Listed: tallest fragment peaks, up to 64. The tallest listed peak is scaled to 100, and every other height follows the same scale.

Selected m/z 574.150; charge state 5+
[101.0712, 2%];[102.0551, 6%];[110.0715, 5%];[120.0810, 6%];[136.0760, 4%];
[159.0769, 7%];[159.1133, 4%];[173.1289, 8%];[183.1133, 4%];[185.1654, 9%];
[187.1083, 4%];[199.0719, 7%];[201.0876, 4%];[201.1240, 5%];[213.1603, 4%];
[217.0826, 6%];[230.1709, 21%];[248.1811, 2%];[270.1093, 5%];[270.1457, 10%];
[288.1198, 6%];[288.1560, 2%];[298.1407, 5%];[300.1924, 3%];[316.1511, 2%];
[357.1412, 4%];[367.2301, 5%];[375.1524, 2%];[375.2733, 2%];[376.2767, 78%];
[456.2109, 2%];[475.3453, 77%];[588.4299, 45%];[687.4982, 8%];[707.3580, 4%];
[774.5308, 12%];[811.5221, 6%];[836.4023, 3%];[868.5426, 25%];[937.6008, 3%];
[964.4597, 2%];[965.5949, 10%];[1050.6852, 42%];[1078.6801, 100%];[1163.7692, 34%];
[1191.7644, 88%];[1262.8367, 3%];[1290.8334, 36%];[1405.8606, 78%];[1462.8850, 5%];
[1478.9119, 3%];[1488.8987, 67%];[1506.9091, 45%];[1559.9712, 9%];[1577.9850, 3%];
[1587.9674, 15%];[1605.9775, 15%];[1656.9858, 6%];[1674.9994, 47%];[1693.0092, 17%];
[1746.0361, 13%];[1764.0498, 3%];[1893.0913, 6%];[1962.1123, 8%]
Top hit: [TMT6plex]-HSK[TMT6plex]GPLIVDTVSAESLSVLVK[TMT6plex]
Confidence: 0.99
Modifications: a TMT 6/10/11-plex tag on the N-terminus, a TMT 6/10/11-plex tag on K3 and a TMT 6/10/11-plex tag on K21
Matched intensity: 95%
Bonds covered: 18 of 20
Observed mass: 2865.714 Da
Residues whose order the peaks leave open: S2-K3, S15-L16
Peaks accounted for: immonium E at 102.06; immonium H at 110.07; SA internal at 159.08; VS-CO internal at 159.11; TV-CO internal at 173.13; TV-H2O internal at 183.11; IV-CO internal at 185.17; VS internal at 187.11; DT-H2O internal at 199.07; AE internal at 201.09; TV internal at 201.12; IV internal at 213.16; DT internal at 217.08; tag ion at 230.17; SAE-H2O internal at 270.11; TVS-H2O internal at 270.15; SAE internal at 288.12; TVS internal at 288.16; VDT-H2O internal at 298.14; LSV internal at 300.19; VDT internal at 316.15; b1 at 367.23; SAES internal at 375.15; y1 at 376.28; y2 at 475.35; y3 at 588.43; y4 at 687.50; y5 at 774.53; b3 at 811.52; b4 at 868.54; a5 at 937.60; b5 at 965.59; a6 at 1050.69; b6 at 1078.68; a7 at 1163.77; b7 at 1191.76; a8 at 1262.84; b8 at 1290.83; b9 at 1405.86; a10 at 1478.91; b10-H2O at 1488.90; b10 at 1506.91; a11 at 1577.99; b11-H2O at 1587.97; b11 at 1605.98; b12-H2O at 1675.00; b12 at 1693.01; b13-H2O at 1746.04; b13 at 1764.05; b14 at 1893.09; b15-H2O at 1962.11

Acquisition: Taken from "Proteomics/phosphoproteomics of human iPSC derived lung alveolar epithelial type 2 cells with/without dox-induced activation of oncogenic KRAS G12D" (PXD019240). The sample was sourced from Homo sapiens. Experimental condition: strain: iPSC line with NKX2-1 GFP and SFTPC tdTomato reporters; material: iPSC-derived alveolar epithelial type 2 cells; genotype: doxycycline-inducible KRAS G12D in AAVS1; extract: whole proteome; tmt mix: doxycycline vs vehicle. The digesting enzyme was trypsin. The instrument in this experiment was Q Exactive HF-X. Where isotope peaks gave a fragment's charge, it was converted to its singly charged m/z.